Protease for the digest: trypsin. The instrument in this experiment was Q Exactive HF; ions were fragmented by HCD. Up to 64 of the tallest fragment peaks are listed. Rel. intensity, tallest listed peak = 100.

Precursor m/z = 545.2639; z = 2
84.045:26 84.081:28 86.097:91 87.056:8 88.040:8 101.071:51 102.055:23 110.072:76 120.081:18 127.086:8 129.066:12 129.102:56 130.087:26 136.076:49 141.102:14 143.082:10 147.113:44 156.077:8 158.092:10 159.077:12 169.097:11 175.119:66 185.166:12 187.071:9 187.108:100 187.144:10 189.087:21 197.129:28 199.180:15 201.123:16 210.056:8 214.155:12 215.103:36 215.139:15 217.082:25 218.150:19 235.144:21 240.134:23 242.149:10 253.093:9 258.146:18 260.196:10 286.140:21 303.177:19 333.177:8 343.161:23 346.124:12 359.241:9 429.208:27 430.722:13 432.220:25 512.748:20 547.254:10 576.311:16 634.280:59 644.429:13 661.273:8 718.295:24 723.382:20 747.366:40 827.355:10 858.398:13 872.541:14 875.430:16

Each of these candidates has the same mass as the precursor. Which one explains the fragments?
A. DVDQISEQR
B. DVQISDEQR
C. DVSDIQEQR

B (DVQISDEQR). For the b and y ions, the match counts are 5 for A, 9 for B and 5 for C.

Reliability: 99%
Identified fragments:
ion	m/z
E-H2O immonium	84.05
L/I immonium	86.10
a1	88.04
Q immonium	101.07
E immonium	102.06
y1-NH3	158.09
y1	175.12
a2	187.11
b2	215.10
y2	303.18
b3	343.16
y7-H2O^2	429.21
y3	432.22
y4	547.25
y5	634.28
y6	747.37
y7-NH3	858.40
y7	875.43